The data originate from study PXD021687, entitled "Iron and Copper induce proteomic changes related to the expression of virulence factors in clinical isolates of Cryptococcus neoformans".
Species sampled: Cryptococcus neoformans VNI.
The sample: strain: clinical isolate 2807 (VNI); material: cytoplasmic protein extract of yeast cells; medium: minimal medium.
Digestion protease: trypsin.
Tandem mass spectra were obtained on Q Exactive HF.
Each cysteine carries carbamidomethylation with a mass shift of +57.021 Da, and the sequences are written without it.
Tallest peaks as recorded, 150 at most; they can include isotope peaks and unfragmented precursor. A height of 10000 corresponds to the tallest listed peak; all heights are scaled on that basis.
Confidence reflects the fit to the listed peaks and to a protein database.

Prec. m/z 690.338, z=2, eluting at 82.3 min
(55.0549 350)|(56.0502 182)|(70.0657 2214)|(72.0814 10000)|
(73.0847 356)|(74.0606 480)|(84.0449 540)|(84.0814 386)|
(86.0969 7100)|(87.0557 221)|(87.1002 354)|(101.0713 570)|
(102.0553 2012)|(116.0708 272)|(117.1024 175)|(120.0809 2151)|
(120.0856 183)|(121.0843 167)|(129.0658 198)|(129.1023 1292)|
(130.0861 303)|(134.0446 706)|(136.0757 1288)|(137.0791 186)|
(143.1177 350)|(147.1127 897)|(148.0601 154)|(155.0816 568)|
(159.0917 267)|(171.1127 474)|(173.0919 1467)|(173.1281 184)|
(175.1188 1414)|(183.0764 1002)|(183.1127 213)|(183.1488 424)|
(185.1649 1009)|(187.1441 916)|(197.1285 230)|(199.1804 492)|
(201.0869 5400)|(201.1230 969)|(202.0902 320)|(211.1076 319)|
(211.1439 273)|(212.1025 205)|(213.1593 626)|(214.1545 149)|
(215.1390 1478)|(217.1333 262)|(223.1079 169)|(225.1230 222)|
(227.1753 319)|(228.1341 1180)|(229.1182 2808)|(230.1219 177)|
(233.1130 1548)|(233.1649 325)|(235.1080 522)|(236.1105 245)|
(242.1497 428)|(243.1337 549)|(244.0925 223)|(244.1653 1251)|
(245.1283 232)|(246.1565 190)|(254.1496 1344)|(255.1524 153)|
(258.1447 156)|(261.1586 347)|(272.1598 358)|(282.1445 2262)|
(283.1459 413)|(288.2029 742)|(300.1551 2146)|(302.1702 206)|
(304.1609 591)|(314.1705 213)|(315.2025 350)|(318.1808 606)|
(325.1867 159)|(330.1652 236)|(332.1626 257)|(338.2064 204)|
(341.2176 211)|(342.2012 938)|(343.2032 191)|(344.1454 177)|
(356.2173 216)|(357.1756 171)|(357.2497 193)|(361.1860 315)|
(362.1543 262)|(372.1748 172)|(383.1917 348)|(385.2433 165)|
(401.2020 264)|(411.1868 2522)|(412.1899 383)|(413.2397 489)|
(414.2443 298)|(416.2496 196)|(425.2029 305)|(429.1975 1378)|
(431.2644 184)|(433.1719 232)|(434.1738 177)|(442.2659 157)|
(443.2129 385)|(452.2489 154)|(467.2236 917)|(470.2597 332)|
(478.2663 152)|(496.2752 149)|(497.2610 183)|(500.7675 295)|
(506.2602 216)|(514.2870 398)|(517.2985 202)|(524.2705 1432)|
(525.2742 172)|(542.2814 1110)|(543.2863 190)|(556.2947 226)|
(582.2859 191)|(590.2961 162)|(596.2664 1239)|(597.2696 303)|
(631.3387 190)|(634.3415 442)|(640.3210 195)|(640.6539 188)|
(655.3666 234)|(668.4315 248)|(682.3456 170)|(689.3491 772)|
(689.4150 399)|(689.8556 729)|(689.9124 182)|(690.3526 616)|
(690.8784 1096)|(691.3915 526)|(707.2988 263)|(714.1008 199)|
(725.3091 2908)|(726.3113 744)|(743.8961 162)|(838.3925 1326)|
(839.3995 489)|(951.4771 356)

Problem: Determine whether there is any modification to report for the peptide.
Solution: Nope.

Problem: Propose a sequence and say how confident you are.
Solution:
1. EAVELIEEYER - 99%

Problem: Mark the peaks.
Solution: y1 175.1188 | y2 304.1609 | y3 467.2236 | y4 596.2664 | y5 725.3091 | y6 838.3925 | y7 951.4771 | y9++ 590.2961 | b2 201.0869 | b3 300.1551 | b4 429.1975 | b5 542.2814 | b6 655.3666 | y5-H2O 707.2988 | b2-H2O 183.0764 | b3-H2O 282.1445 | b4-H2O 411.1868 | b5-H2O 524.2705 | a1 102.0553 | a2 173.0919 | a3 272.1598 | a4 401.2020 | a5 514.2870 | internal AV-CO 143.1177 | internal AV 171.1127 | internal LI-CO 199.1804 | internal VE-CO 201.1230 | internal VE-H2O 211.1076 | internal EL-CO 215.1390 | internal EL-H2O 225.1230 | internal LI 227.1753 | internal VE 229.1182 | internal EL 243.1337 | internal ELI-H2O 338.2064 | internal VEL 342.2012 | internal ELI 356.2173 | internal IEE 372.1748 | internal AVEL 413.2397 | Imm-V 72.0814 | Imm-E-H2O 84.0449 | Imm-L/I 86.0969 | Imm-Y 136.0757 | Imm-V M+1 73.0847 | Imm-L/I M+1 87.1002 | Imm-Y M+1 137.0791 | b2 M+1 202.0902 | internal VE M+1 230.1219 | b3-H2O M+1 283.1459 | internal VEL M+1 343.2032 | b4-H2O M+1 412.1899 | internal AVEL M+1 414.2443 | b5-H2O M+1 525.2742 | b5 M+1 543.2863 | y4 M+1 597.2696 | y5 M+1 726.3113 | y6 M+1 839.3995

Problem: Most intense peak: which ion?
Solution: The ion observed at m/z 72.0814 is Imm-V. It represents the immonium ion of valine.

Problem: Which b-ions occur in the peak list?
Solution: b2, b3, b4, b5 and b6.

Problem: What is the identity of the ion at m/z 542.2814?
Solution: m/z 542.2814 is labelled b5, which refers to the first 5 residues (EAVEL), charge 1+.